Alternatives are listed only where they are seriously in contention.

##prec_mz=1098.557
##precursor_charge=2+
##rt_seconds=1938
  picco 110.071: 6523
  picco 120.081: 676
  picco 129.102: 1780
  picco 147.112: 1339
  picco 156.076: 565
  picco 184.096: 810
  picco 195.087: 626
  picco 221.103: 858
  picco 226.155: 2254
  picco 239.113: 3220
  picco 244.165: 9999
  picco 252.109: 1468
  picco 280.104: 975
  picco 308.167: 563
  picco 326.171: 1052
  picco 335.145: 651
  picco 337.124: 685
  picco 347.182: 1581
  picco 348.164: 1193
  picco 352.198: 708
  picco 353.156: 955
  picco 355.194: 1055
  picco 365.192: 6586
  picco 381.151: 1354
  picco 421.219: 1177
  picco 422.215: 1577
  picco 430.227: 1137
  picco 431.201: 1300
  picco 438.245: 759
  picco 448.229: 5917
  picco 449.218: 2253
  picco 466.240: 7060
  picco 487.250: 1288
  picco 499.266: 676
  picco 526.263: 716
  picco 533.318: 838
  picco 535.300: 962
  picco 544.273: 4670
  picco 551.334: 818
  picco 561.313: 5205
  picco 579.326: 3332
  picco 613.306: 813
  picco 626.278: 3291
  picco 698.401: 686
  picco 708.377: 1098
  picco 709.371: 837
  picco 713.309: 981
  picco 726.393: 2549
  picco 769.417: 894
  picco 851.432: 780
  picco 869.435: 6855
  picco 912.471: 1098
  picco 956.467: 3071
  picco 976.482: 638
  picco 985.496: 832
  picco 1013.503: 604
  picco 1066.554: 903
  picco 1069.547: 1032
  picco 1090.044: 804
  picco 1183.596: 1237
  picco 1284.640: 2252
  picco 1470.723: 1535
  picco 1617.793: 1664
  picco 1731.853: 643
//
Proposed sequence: INHTIFWTNLSPK(succ)GGGEPK
P(correct): 90%
Intensity explained: 85%
Bond coverage: 14 of 18
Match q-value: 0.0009
Source protein: Superoxide dismutase [Mn], mitochondrial (Sod2, P09671)
Taxon: Mus musculus
Measured neutral mass: 2195.099 Da
Order not shown by the fragments: I1-H3, P12-K13, G16-E17
Assignments:
- 110.071: Imm-H
- 120.081: Imm-F
- 129.102: y(1)-H2O
- 147.112: y(1)
- 221.103: int. HT-H2O
- 226.155: y(2)-H2O
- 239.113: int. HT
- 244.165: y(2)
- 252.109: int. NH
- 326.171: int. PK(succ)
- 335.145: int. NHT-H2O
- 347.182: b(3)-H2O
- 348.164: b(3)-NH3
- 352.198: int. HTI
- 353.156: int. NHT
- 355.194: y(3)-H2O
- 365.192: b(3)
- 430.227: y(4)
- 438.245: a(4)
- 448.229: b(4)-H2O
- 449.218: b(4)-NH3
- 466.240: b(4)
- 487.250: y(5)
- 499.266: int. HTIF
- 526.263: y(6)-H2O
- 544.273: y(6)
- 561.313: b(5)-H2O
- 579.326: b(5)
- 626.278: int. PK(succ)GGGE
- 698.401: a(6)
- 708.377: b(6)-H2O
- 709.371: b(6)-NH3
- 726.393: b(6)
- 851.432: y(8)-H2O
- 869.435: y(8)
- 912.471: b(7)
- 956.467: y(9)
- 976.482: y(17)-NH3^2
- 1069.547: y(10)
- 1090.044: p-NH3^2
- 1183.596: y(11)
- 1284.640: y(12)
- 1470.723: y(13)
- 1617.793: y(14)

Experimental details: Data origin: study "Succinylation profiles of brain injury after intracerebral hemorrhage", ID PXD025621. Sample species: Mus musculus. Sample details: strain: C57BL/6; material: brain tissue; treatment: sham (saline injection); time: 3 days after surgery; extract: succinyllysine-enriched peptides. Digestion enzyme: trypsin. Spectra from Q Exactive HF, fragmentation method HCD.